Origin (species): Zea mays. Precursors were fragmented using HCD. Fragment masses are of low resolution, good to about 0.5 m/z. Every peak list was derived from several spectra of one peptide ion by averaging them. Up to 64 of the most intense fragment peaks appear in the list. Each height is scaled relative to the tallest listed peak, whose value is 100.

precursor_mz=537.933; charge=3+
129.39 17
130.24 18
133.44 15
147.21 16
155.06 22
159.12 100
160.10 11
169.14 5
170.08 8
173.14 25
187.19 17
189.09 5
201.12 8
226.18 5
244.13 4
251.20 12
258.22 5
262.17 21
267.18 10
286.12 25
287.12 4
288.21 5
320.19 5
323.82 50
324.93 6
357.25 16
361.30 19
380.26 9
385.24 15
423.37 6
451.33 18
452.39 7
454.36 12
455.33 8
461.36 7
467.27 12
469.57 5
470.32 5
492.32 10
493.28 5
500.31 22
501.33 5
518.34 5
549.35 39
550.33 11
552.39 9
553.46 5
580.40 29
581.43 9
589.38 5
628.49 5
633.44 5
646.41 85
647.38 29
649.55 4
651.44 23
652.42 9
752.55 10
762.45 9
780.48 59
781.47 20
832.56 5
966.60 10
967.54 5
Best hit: SLLHEAEWPGMVDK
Probability: 99%
Could also be: none found
Chemical formula: C72H110N18O22S
Calculated monoisotopic mass: 1610.7763 Da
Explained intensity: 64%
Marked peaks:
147.21	y1
159.12	imm W
173.14	a2
201.12	b2
226.18	b4^2+
244.13	y2-H2O
262.17	y2
323.82	y6^2+
361.30	y3
423.37	a4
451.33	b4
452.39	b4 iso1
492.32	y4
549.35	y5
550.33	y5 iso1
580.40	b5
628.49	y6-H2O
633.44	b6-H2O
646.41	y6
647.38	y6 iso1
651.44	b6
652.42	b6 iso1
762.45	b7-H2O
780.48	b7
781.47	b7 iso1
832.56	y7
966.60	b8
967.54	b8 iso1